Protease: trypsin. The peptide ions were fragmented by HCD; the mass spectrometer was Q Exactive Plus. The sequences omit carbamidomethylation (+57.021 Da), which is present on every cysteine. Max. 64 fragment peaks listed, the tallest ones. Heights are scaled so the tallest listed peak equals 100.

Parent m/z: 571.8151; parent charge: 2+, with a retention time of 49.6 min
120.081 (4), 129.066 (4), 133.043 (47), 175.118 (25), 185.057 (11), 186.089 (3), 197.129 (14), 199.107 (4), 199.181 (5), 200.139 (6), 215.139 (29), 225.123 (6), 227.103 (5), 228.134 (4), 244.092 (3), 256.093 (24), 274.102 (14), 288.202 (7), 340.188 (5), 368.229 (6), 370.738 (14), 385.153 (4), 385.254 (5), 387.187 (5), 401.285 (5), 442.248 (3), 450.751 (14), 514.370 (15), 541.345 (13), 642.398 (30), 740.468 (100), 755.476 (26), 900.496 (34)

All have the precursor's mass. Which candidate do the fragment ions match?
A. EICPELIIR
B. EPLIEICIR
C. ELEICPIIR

A, peptide EICPELIIR. Matches (b and y ions) = 8 for A, 4 for B and 5 for C.

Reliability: 0.99
Fragment annotation: y_1 +R (175.12), y_2 +I (288.20), y_3 +I (401.29), y_4 +L (514.37), y_6 +PE (740.47), y_6 2+ (370.74), y_7 +C (900.50), y_7 2+ (450.75), b_2-H2O (225.12), b_3-H2O (385.15), a_2 (215.14), PE-CO internal (199.11), PE internal (227.10), PEL internal (340.19), imm. C(cam) (133.04)